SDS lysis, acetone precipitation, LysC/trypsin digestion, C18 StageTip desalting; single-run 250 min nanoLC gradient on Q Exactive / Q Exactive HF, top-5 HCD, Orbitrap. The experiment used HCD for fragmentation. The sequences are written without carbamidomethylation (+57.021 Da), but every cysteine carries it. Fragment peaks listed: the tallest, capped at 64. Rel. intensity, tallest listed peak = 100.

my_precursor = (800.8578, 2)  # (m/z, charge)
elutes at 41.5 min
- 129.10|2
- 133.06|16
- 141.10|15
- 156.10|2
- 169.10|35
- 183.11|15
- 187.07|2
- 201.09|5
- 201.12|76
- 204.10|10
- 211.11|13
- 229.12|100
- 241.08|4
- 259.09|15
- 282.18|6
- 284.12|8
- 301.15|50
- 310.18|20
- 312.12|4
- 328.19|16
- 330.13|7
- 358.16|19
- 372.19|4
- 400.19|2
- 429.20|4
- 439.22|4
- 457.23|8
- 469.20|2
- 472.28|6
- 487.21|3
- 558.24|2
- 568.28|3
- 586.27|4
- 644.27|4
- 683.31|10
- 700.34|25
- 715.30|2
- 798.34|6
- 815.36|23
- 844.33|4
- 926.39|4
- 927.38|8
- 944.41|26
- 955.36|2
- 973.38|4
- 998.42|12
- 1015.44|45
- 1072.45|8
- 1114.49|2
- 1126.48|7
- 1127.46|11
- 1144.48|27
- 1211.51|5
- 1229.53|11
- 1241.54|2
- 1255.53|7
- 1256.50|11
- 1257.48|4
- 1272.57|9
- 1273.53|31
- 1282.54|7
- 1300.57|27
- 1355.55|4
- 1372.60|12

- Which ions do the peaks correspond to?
  133.06 (y(1)+), 141.10 (int AP-CO), 169.10 (int AP), 187.07 (y(2)-NH3+), 201.09 (int EA), 201.12 (a(2)+), 204.10 (y(2)+), 211.11 (b(2)-H2O+), 229.12 (b(2)+), 241.08 (int EE-H2O), 259.09 (int EE), 284.12 (y(3)-NH3+), 301.15 (y(3)+), 310.18 (b(3)-H2O+), 312.12 (int EEA-H2O), 328.19 (b(3)+), 330.13 (int EEA), 358.16 (int VEE), 372.19 (y(4)+), 400.19 (int GRDA), 429.20 (int VEEA), 439.22 (b(4)-H2O+), 457.23 (b(4)+), 586.27 (b(5)+), 683.31 (y(7)-NH3+), 700.34 (y(7)+), 798.34 (y(8)-NH3+), 815.36 (y(8)+), 926.39 (y(9)-H2O+), 927.38 (y(9)-NH3+), 944.41 (y(9)+), 998.42 (y(10)-NH3+), 1015.44 (y(10)+), 1126.48 (y(11)-H2O+), 1127.46 (y(11)-NH3+), 1144.48 (y(11)+), 1211.51 (b(11)-H2O+), 1229.53 (b(11)+), 1255.53 (y(12)-H2O+), 1256.50 (y(12)-NH3+), 1272.57 (a(12)+), 1273.53 (y(12)+), 1300.57 (b(12)+), 1372.60 (y(13)+)

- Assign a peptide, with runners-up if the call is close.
  - EVVEEAEN[+0.9840]GRDAPAN: 0.99